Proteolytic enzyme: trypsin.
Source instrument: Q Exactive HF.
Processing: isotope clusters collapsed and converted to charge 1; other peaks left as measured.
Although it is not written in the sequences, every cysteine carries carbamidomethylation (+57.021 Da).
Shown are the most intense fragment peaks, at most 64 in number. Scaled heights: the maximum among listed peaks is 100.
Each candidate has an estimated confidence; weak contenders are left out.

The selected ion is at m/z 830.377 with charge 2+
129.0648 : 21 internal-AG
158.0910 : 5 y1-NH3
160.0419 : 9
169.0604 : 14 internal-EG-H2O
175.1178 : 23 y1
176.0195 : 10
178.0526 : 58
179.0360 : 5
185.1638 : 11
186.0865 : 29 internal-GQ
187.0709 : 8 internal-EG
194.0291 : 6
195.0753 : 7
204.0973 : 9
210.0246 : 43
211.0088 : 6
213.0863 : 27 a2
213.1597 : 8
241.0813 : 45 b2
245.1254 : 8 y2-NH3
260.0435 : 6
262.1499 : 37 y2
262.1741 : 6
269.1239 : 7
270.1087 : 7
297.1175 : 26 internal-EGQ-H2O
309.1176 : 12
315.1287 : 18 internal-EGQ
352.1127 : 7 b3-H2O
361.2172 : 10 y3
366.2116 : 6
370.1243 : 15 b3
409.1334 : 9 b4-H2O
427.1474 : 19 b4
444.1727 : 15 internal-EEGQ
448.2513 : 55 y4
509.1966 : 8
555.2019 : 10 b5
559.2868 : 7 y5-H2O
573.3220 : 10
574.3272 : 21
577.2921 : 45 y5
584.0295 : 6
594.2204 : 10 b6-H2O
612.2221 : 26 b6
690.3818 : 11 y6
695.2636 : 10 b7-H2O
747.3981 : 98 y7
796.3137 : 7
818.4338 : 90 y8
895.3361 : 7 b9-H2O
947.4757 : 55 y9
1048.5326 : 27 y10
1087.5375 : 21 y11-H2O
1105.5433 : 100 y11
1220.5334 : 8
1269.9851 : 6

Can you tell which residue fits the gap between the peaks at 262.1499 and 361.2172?
A difference of 99.0673 is observed; it matches valine (V), residue mass 99.0684.

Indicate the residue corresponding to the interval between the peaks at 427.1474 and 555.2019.
Taking the difference yields 128.0545, in agreement with glutamine (Q), residue mass 128.0586.

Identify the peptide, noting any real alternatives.
1. (-17.03)-QEEGQGTEAGLESVSR | near certain, 99%

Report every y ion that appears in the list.
y1, y2, y3, y4, y5, y6, y7, y8, y9, y10 and y11.

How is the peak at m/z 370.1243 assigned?
You are looking at b3 at m/z 370.1243, which corresponds to the first 3 residues (QEE), charge 1+.